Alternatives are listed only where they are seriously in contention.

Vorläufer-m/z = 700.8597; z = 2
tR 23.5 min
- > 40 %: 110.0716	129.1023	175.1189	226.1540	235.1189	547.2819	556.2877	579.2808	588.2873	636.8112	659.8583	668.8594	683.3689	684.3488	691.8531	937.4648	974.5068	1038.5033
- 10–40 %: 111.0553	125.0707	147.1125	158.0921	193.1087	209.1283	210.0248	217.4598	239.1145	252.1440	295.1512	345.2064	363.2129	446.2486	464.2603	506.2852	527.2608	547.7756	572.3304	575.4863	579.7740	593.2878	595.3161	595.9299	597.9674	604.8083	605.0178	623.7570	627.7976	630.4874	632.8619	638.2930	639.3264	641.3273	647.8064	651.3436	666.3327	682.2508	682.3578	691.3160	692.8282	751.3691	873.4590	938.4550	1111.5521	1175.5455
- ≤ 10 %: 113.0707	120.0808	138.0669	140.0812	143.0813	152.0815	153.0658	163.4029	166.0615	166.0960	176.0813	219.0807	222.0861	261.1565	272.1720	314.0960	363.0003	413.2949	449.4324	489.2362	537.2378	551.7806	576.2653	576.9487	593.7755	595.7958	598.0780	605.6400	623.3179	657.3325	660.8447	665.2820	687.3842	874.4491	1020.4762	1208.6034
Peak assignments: {"110.0716": "H immonium", "158.0921": "y1-NH3", "175.1189": "y1", "209.1283": "b2-NH3", "226.1540": "b2", "345.2064": "b3-H2O", "363.2129": "b3", "446.2486": "b4-H2O", "464.2603": "b4", "537.2378": "y4", "556.2877": "y9-CH4SO²⁺", "579.2808": "y9-H2O²⁺", "579.7740": "y9-NH3²⁺", "588.2873": "y9²⁺", "604.8083": "y10-CH4SO²⁺", "627.7976": "y10-H2O²⁺", "636.8112": "y10²⁺", "638.2930": "y5", "668.8594": "parent-CH4SO²⁺", "691.8531": "parent-H2O²⁺", "751.3691": "y6", "873.4590": "y7-CH4SO", "937.4648": "y7", "974.5068": "b8-H2O", "1020.4762": "y8-H2O", "1038.5033": "y8", "1175.5455": "y9", "1208.6034": "b10-H2O"}
Ranking:
1. KPHTWLTQM(ox)SR: very strong, 99%
Modified residues: oxidation on M9
Elemental formula: C61H97N19O17S
Precursor error: +1.3 ppm
Share of listed intensity explained: 47%
Measured neutral mass: 1399.705 Da
Order not fixed by the main ion series: Q8-S10

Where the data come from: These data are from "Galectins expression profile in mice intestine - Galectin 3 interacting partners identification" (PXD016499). The origin of the sample is Mus musculus. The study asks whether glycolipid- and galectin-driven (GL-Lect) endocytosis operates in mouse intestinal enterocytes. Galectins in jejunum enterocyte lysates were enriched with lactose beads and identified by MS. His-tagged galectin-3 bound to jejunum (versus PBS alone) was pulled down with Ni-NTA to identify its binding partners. Recorded for this sample: strain: C57BL/6; material: jejunum enterocytes. The digest was prepared with trypsin. Note that fragmentation was by HCD.